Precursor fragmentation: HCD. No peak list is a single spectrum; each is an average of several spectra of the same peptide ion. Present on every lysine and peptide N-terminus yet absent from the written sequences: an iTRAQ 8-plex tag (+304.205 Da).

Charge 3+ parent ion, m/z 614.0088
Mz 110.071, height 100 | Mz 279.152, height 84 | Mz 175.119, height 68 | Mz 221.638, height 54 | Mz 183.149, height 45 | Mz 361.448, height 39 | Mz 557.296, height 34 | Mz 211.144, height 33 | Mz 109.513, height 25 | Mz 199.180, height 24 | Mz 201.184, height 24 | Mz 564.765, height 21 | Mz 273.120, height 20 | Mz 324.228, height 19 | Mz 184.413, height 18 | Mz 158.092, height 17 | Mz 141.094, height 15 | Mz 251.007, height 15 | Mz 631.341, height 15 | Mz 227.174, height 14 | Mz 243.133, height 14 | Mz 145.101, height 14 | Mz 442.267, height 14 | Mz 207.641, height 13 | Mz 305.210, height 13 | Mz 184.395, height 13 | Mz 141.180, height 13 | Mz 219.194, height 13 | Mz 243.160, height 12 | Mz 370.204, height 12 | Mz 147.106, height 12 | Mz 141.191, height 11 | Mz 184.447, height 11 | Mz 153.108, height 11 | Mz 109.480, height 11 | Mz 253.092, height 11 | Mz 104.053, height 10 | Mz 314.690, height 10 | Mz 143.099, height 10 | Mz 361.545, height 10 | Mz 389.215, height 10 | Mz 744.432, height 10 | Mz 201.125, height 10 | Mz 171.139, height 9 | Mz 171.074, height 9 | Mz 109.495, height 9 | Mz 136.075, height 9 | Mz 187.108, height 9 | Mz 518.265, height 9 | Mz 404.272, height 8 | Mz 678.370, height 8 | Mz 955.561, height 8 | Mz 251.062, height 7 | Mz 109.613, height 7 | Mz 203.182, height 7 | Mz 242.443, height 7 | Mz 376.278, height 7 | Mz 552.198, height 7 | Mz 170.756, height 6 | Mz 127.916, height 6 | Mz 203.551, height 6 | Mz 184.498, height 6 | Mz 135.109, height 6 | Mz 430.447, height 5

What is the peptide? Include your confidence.
HDVTEPLLIEVDR
P(correct): 0.99

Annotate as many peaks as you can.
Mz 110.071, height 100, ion imm(H) | Mz 279.152, height 84, ion b2^2 | Mz 175.119, height 68, ion y1 | Mz 221.638, height 54, ion b1^2 | Mz 183.149, height 45, ion internal PL-28 | Mz 361.448, height 39, ion ? | Mz 557.296, height 34, ion b2 | Mz 211.144, height 33, ion internal PL | Mz 109.513, height 25, ion ? | Mz 199.180, height 24, ion internal LL-28 | Mz 201.184, height 24, ion ? | Mz 564.765, height 21, ion ? | Mz 273.120, height 20, ion y2-17 | Mz 324.228, height 19, ion internal PLL | Mz 184.413, height 18, ion ? | Mz 158.092, height 17, ion y1-17 | Mz 141.094, height 15, ion ? | Mz 251.007, height 15, ion ? | Mz 631.341, height 15, ion y5 | Mz 227.174, height 14, ion internal LL | Mz 243.133, height 14, ion internal IE | Mz 145.101, height 14, ion ? | Mz 442.267, height 14, ion b1 | Mz 207.641, height 13, ion ? | Mz 305.210, height 13, ion cleaved tag | Mz 184.395, height 13, ion ? | Mz 141.180, height 13, ion ? | Mz 219.194, height 13, ion ? | Mz 243.160, height 12, ion ? | Mz 370.204, height 12, ion b4-18^2 | Mz 147.106, height 12, ion ? | Mz 141.191, height 11, ion ? | Mz 184.447, height 11, ion ? | Mz 153.108, height 11, ion ? | Mz 109.480, height 11, ion ? | Mz 253.092, height 11, ion ? | Mz 104.053, height 10, ion ? | Mz 314.690, height 10, ion ? | Mz 143.099, height 10, ion ? | Mz 361.545, height 10, ion ? | Mz 389.215, height 10, ion y3 | Mz 744.432, height 10, ion y6 | Mz 201.125, height 10, ion internal VT | Mz 171.139, height 9, ion ? | Mz 171.074, height 9, ion ? | Mz 109.495, height 9, ion ? | Mz 136.075, height 9, ion ? | Mz 187.108, height 9, ion ? | Mz 518.265, height 9, ion y4 | Mz 404.272, height 8, ion ? | Mz 678.370, height 8, ion ? | Mz 955.561, height 8, ion ? | Mz 251.062, height 7, ion ? | Mz 109.613, height 7, ion ? | Mz 203.182, height 7, ion ? | Mz 242.443, height 7, ion ? | Mz 376.278, height 7, ion ? | Mz 552.198, height 7, ion ? | Mz 170.756, height 6, ion ? | Mz 127.916, height 6, ion ? | Mz 203.551, height 6, ion ? | Mz 184.498, height 6, ion ? | Mz 135.109, height 6, ion ? | Mz 430.447, height 5, ion ?

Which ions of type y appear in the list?
y1, y3, y4, y5 and y6.

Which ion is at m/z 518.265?
The peak at m/z 518.265 belongs to y4, i.e. the last 4 residues (EVDR), charge 1+.

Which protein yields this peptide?
UDP-glucuronic acid decarboxylase 3 (UXS3, Q9FIE8), residues 85 to 97.

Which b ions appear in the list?
b1 and b2.